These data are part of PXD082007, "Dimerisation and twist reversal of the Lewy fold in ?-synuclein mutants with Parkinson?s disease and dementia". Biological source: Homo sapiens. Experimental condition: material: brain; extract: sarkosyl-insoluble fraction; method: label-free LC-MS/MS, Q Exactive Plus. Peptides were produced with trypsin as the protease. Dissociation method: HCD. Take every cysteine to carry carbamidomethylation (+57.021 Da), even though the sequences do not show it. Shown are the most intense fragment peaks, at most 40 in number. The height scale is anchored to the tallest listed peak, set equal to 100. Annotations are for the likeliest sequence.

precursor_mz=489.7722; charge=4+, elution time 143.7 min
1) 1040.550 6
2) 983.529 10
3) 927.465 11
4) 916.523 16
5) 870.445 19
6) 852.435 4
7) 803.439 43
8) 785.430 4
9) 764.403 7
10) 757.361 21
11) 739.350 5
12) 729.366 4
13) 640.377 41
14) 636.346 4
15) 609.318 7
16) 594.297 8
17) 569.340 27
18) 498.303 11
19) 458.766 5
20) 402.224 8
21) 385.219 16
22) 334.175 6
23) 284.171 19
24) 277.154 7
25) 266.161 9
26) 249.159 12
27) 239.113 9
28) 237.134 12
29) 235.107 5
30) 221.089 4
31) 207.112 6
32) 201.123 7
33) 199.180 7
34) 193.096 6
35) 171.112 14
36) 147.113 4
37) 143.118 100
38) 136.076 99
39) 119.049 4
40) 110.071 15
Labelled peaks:
y1	147.113
y2	284.171
y3	385.219
y4	498.303
y5	569.340
y6	640.377
y7	803.439
y7^2+	402.224
y8	916.523
y8^2+	458.766
b2	171.112
b6	636.346
b8	764.403
b9	927.465
b10	1040.550
y2-H2O	266.161
y7-H2O	785.430
a2	143.118
internal GY-CO	193.096
internal YA-CO	207.112
internal GY	221.089
internal YA	235.107
internal VH	237.134
internal HT	239.113
internal YL-CO	249.159
internal YL	277.154
internal GYL	334.175
H immonium	110.071
Y immonium	136.076
Peptide: GIVHTQAGYLLYAALTHK (confident)
Modified residues: none
Molecular formula: C91H142N24O24
Theoretical neutral mass: 1955.0629 Da
Mass error: -1.6 ppm
Explained intensity: 85%
Cleavages seen: 12 of 17
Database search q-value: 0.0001
Source protein: Acetyl-coenzyme A synthetase 2-like, mitochondrial (ACSS1, Q9NUB1)
Residues: 303-320
Taxon: Homo sapiens
Measured neutral mass: 1955.060 Da